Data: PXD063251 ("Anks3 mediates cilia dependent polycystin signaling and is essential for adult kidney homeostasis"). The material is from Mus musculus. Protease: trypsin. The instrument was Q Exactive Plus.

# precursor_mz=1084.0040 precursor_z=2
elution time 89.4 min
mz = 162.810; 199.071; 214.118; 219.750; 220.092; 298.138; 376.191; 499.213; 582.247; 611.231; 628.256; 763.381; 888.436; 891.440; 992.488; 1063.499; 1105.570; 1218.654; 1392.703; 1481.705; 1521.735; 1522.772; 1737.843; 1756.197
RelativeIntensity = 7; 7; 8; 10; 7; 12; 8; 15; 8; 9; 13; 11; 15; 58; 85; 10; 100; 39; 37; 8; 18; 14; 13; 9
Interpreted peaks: 199.071 (b(2)-18), 214.118 (internal VN), 298.138 (b(3)-18), 499.213 (b(5)-18), 628.256 (b(6)-18), 763.381 (y(7)), 891.440 (y(9)), 992.488 (y(10)), 1105.570 (y(11)), 1218.654 (y(12)), 1392.703 (y(13)), 1521.735 (y(14))
Match: ESVNSEEC(+71.04)IITGATAEESVK, probability 40%
Precursor neutral mass: 2165.993 Da